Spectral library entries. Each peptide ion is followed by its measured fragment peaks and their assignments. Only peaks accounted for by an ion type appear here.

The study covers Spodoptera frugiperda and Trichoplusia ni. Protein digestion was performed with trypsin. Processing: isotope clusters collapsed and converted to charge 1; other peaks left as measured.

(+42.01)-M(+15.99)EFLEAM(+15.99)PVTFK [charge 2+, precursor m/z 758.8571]
120.081 : 449 "imm F"
129.102 : 215 "y1-H2O"
130.086 : 128 "y1-NH3"
147.113 : 244 "y1"
162.059 : 81 "a1"
169.133 : 71 "int PV-CO"
190.053 : 999 "b1"
197.129 : 64 "int PV"
201.123 : 82 "int VT"
231.113 : 137 "int TF-H2O"
243.132 : 70 "int LE"
249.123 : 150 "int TF"
255.098 : 133 "b2-CH4SO"
277.118 : 93 "int EF"
280.166 : 70 "int PVT-H2O"
294.181 : 112 "y2"
298.174 : 97 "int PVT"
319.096 : 486 "b2"
395.229 : 197 "y3"
466.164 : 212 "b3"
591.351 : 346 "y5"
745.421 : 110 "y7-CH4SO"
809.429 : 82 "y7"
874.465 : 156 "y8-CH4SO"
938.465 : 80 "y8"
987.555 : 91 "y9-CH4SO"
1051.551 : 72 "y9"
Confidence: 99%

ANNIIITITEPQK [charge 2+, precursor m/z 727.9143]
129.103 : 472 "y1-H2O"
130.086 : 201 "y1-NH3"
147.113 : 284 "y1"
186.088 : 577 "b2"
283.104 : 111 "b3-NH3"
300.130 : 583 "b3"
372.225 : 999 "y3"
385.220 : 195 "a4"
413.215 : 221 "b4"
602.315 : 189 "y5"
798.433 : 114 "y7-H2O"
816.449 : 254 "y7"
929.531 : 271 "y8"
1042.617 : 310 "y9"
Confidence: 99%

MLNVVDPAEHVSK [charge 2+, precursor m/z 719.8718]
110.072 : 163 "imm H"
129.102 : 190 "y1-H2O"
147.113 : 150 "y1"
169.097 : 92 "int PA"
186.124 : 430 "int NV-CO"
214.119 : 227 "int NV"
217.137 : 819 "a2"
228.134 : 206 "int LN"
234.147 : 83 "y2"
237.136 : 131 "int HV"
245.132 : 399 "b2"
327.202 : 81 "int LNV"
359.175 : 750 "b3"
430.248 : 129 "a4"
435.199 : 195 "int PAEH"
458.245 : 117 "b4"
470.273 : 238 "y4"
534.268 : 268 "int PAEHV"
599.315 : 83 "y5"
621.299 : 136 "int PAEHVS"
767.404 : 999 "y7"
882.431 : 262 "y8"
981.500 : 320 "y9"
1080.564 : 88 "y10"
1194.613 : 114 "y11"
Confidence: 99%